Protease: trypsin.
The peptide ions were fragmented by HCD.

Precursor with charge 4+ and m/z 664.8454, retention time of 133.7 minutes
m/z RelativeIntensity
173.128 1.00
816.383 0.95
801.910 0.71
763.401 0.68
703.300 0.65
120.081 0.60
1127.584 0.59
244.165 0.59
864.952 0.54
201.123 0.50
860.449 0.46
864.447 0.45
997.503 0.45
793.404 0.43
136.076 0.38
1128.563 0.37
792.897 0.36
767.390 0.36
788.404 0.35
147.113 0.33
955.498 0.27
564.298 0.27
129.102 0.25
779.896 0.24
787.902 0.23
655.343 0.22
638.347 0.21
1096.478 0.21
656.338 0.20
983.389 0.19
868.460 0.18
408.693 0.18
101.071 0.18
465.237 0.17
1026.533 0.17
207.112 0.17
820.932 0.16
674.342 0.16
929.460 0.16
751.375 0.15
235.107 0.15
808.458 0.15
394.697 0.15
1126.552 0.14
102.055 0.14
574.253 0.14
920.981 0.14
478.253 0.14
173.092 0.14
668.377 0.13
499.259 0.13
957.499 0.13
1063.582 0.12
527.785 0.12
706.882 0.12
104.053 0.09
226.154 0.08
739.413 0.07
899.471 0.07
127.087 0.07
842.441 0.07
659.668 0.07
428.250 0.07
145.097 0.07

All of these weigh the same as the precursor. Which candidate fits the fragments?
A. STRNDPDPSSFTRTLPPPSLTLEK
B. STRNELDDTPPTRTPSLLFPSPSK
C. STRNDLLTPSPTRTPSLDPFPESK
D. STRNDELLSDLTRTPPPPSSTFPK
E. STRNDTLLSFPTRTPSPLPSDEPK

D, peptide STRNDELLSDLTRTPPPPSSTFPK.

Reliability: almost certain
Assignments: Imm-E (102.055) | Imm-F (120.081) | y1-H2O (129.102) | y1 (147.113) | LS-CO internal (173.128) | LS internal (201.123) | y2-H2O (226.154) | y2 (244.165) | b7++ (408.693) | b8++ (465.237) | y10++ (527.785) | b5 (574.253) | b6 (703.300) | y13++ (706.882) | b13++ (751.375) | y7 (763.401) | b14-H2O++ (792.897) | b14-NH3++ (793.404) | b14++ (801.910) | b7 (816.383) | y15++ (820.932) | y8-H2O (842.441) | y8 (860.449) | y16++ (864.447) | y16++ M+1 (864.952) | y17++ (920.981) | b8 (929.460) | y9 (957.499)